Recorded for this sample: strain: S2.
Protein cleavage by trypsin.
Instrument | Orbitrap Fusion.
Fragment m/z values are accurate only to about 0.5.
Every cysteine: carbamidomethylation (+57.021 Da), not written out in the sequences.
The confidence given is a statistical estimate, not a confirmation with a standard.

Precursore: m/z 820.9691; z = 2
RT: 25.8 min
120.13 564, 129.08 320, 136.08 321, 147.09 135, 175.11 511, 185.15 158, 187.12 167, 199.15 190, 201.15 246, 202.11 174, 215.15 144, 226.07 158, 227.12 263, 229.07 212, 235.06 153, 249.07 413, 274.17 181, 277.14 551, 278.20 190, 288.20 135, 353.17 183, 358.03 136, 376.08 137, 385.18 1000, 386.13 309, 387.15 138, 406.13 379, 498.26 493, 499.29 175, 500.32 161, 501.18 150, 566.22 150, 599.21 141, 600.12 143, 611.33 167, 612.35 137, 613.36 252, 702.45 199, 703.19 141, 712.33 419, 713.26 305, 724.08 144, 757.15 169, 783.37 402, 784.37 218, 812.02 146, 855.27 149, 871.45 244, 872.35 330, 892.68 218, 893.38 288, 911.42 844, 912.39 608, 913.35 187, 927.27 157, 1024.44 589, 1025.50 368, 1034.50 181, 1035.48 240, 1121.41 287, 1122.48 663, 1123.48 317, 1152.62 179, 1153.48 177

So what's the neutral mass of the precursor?
Mass (neutral) 1639.924 Da, computed as (m/z − 1.00728) × 2.

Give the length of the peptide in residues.
Number of residues: 15.

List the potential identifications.
ISSNSQIQATLLPIR - 0.99

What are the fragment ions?
- 175.11: y1
- 385.18: y3
- 498.26: y4
- 611.33: y5
- 712.33: y6
- 783.37: y7
- 911.42: y8
- 1024.44: y9
- 1152.62: y10
- 201.15: b2
- 599.21: b6-H2O
- 600.12: b6-NH3
- 288.20: y2 or b3
- 812.02: precursor-H2O²⁺
- 386.13: y3 13C
- 499.29: y4 13C
- 784.37: y7 13C
- 912.39: y8 13C
- 1025.50: y9 13C

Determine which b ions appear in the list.
b2.

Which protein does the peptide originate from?
GMP synthase (glutamine-hydrolyzing) (bur, Q8WSN4, Drosophila melanogaster), residues 490 to 504.

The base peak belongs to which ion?
The signal at m/z 385.18 corresponds to y3, namely the last 3 residues (PIR), charge 1+.

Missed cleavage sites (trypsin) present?
Count: 0.